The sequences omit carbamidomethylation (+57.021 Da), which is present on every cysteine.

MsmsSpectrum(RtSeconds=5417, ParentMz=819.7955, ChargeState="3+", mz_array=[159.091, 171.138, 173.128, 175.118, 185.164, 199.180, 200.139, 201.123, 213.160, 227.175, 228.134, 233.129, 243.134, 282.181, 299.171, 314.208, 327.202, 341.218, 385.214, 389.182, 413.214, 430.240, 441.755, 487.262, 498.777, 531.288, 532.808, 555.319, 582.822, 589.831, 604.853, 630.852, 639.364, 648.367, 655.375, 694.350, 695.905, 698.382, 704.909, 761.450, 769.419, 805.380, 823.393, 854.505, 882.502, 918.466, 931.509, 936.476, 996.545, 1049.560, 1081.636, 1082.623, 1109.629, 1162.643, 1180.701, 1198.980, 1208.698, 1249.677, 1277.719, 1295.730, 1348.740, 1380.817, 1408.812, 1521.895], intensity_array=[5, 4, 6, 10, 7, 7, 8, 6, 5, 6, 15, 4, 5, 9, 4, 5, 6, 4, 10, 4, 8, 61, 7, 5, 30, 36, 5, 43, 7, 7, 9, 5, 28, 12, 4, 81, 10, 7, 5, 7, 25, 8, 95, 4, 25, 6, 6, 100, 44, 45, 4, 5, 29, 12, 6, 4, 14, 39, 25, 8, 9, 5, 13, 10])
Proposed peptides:
1. IRTPTEAINLVSLLLEYTPSAR	0.99
Modifications: none | Theoretical neutral mass: 2456.3639 Da | Explained intensity: 93% | Bonds covered: 14 of 21 | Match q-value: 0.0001 | Observed mass: 2456.365 Da
Fragment assignments:
mz,ion
936.476,y8
823.393,y7
694.350,y6
430.240,y4
1049.560,y9
996.545,b9
555.319,b10++
1249.677,y11
531.288,y5
498.777,b9++
1109.629,b10
639.364,b12-H2O++
1277.719,b12-H2O
882.502,b8
769.419,b7
228.134,int(IN)
1208.698,b11
1408.812,b13
648.367,b12++
1162.643,y10
175.118,y1
695.905,b13-H2O++
1521.895,b14
385.214,b7++
1348.740,y12
604.853,b11++
1295.730,b12
413.214,y4-NH3
805.380,y7-H2O
200.139,int(IN-CO)
441.755,b8++
185.164,int(LV-CO)
199.180,int(LL-CO)
761.450,b14++
698.382,b6
1180.701,a11
227.175,int(LL)
918.466,y8-H2O
201.123,int(SL)
173.128,int(SL-CO)
327.202,int(NLV)
314.208,int(SLL)
704.909,b13++
243.134,int(LE)
213.160,int(LV)
1380.817,a13
299.171,int(AIN)
854.505,a8
341.218,int(INL)
1081.636,a10

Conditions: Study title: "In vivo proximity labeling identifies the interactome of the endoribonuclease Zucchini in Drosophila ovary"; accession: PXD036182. Sample origin: Drosophila melanogaster. Experimental condition: material: ovary; genotype: transgenic Zucchini-TurboID; treatment: bait: Zucchini-TurboID; extract: streptavidin-enriched biotinylated peptides. Proteins were cut into peptides with trypsin. Setup: Orbitrap Eclipse, HCD.